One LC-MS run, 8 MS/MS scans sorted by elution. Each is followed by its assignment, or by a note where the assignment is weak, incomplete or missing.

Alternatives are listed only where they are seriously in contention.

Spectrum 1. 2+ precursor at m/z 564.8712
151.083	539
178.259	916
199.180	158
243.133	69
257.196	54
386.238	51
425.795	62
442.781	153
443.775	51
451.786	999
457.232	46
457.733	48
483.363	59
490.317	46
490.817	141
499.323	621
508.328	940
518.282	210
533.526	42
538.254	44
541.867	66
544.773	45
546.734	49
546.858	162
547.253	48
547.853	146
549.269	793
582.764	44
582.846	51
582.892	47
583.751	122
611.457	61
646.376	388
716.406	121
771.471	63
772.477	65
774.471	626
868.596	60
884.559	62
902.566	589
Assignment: LIKKKKEEL - 99%
Calculated mass: 1127.7278 Da
Mass error: +0.0 ppm
Peak identities: 199.180 = a2; 243.133 = y2-18; 257.196 = int(KK); 386.238 = int(KKE); 425.795 = b7-18^2; 442.781 = y7-18^2; 451.786 = y7^2; 483.363 = b4; 490.317 = b8-18^2; 499.323 = b8^2; 508.328 = y8^2; 518.282 = y4; 611.457 = b5; 646.376 = y5; 774.471 = y6; 868.596 = b7; 884.559 = y7-18; 902.566 = y7

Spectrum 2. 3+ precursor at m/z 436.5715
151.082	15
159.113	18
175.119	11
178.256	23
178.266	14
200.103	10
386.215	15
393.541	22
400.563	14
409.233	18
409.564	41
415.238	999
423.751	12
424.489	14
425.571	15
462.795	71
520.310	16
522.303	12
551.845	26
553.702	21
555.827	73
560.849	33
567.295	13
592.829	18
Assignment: RTQPM(+15.99)RFVTR - 90%
Calculated mass: 1306.6928 Da
Mass error: -0.1 ppm
Peak identities: 175.119 = y1; 386.215 = b3; 415.238 = prec-64^3; 522.303 = y4; 567.295 = b9^2

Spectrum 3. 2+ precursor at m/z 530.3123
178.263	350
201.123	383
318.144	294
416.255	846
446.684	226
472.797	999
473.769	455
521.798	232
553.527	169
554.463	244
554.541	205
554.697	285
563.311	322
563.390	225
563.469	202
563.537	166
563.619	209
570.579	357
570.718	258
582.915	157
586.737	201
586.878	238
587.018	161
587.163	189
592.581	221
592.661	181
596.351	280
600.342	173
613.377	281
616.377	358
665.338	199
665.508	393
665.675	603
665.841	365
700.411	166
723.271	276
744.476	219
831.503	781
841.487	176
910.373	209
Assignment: DISKRIQSL - 99%
Calculated mass: 1058.6084 Da
Mass error: +1.5 ppm
Peak identities: 201.123 = a2; 416.255 = y7^2; 472.797 = y8^2; 521.798 = prec-17^2; 600.342 = b5; 616.377 = y5; 744.476 = y6; 831.503 = y7; 841.487 = b7

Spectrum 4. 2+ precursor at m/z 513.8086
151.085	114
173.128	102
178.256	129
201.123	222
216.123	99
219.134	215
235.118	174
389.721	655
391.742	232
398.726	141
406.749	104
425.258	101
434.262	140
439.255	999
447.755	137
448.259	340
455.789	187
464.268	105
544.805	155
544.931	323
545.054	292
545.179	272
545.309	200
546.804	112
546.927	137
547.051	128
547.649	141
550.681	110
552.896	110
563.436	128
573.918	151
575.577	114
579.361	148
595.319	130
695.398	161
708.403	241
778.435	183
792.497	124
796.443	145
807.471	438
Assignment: HPHPLITVL - 50%; HPHLLPTVL - 20%
Peak identities for the first candidate: 235.118 = b2; 389.721 = b7-18^2; 398.726 = b7^2; 439.255 = b8-18^2; 448.259 = b8^2; 695.398 = b6; 778.435 = b7-18; 792.497 = y7; 796.443 = b7

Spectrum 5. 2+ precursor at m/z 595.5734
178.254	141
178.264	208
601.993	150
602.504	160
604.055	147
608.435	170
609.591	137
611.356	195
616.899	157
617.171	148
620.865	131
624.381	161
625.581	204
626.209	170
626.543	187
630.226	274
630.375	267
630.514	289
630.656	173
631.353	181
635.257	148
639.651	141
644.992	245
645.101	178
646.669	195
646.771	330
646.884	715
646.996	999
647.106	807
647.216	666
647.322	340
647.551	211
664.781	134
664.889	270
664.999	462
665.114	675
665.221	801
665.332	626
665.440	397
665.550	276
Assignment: no peptide assigned

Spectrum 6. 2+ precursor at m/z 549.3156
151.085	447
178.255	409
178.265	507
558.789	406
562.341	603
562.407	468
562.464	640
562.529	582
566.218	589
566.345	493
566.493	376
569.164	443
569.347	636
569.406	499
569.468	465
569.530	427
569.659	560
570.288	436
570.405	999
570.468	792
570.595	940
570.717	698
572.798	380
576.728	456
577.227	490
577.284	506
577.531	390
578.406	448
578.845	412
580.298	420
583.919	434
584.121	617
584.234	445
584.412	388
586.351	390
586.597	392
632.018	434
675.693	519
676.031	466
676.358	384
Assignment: no reliable match

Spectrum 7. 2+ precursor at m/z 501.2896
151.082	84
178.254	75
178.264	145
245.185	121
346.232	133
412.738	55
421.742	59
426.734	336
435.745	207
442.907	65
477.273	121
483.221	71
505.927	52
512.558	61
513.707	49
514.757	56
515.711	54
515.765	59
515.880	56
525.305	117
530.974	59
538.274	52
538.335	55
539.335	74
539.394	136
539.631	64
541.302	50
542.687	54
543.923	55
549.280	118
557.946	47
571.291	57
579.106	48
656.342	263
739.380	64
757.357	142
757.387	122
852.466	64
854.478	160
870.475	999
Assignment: IPNSIMTIL - 85%
Calculated mass: 1000.5627 Da
Mass error: +1.9 ppm
Peak identities: 245.185 = y2; 346.232 = y3; 477.273 = y4; 525.305 = b5; 656.342 = b6; 739.380 = b7-18; 757.387 = b7; 852.466 = b8-18; 870.475 = b8

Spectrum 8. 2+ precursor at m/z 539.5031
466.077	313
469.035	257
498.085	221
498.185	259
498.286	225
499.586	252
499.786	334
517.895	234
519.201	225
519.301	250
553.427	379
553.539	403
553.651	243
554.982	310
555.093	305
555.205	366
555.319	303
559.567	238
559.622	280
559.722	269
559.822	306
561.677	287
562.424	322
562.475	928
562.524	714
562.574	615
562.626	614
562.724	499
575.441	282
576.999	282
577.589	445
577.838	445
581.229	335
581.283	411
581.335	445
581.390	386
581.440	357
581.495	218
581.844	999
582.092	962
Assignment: no confident match

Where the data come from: Biological source: Homo sapiens. The sample: material: brain tumor tissue; clinical group: medulloblastoma; extract: HLA class I immunoprecipitation (W6/32). The peptides were measured without protease digestion. Spectra were acquired by CID fragmentation; the instrument was Orbitrap Fusion Lumos.